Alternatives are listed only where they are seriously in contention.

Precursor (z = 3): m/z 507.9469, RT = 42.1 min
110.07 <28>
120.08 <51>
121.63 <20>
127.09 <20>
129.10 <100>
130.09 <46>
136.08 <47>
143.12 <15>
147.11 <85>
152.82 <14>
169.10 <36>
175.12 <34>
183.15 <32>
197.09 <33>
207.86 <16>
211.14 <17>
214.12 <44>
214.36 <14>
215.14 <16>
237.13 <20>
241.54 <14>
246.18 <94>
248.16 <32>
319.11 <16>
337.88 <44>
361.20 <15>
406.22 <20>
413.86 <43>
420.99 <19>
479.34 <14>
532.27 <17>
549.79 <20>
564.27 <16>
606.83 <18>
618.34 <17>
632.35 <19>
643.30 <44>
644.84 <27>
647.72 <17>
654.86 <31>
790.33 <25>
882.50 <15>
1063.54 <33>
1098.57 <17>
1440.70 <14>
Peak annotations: {"y1 +K": 147.11, "y2 +V": 246.18, "y3 +D": 361.20, "y6 +TAV": 632.35, "y8 +HL": 882.50, "y10 +SE": 1098.57, "y10²⁺": 549.79, "y12²⁺ +PL": 654.86, "b2 +VN": 214.12, "y1-H2O": 129.10, "y1-NH3": 130.09, "b2-NH3": 197.09, "int(PLSEH)": 564.27, "immonium H": 110.07}
Interpretation: VNPLSEHLTAVDVK (0.99)
Chemical formula: C67H112N18O22 | Theoretical neutral mass: 1520.8199 Da | Precursor mass error: -0.6 ppm | Matched intensity: 42% | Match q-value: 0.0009 | Source protein: Band 7 domain-containing protein (ASPBRDRAFT_26418, A0A1L9UWD1) | Protein's organism: Aspergillus brasiliensis

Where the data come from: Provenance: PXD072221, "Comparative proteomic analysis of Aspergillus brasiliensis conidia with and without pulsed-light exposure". Species of origin: Aspergillus brasiliensis CBS 101740. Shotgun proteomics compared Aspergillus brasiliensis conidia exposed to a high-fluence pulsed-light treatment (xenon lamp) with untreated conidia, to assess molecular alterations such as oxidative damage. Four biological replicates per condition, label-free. Experimental condition: strain: CBS 101740; material: conidia; treatment: pulsed light; dose: 1.24 J/cm2. The proteins were cleaved with trypsin. Analysis was carried out on Q Exactive HF.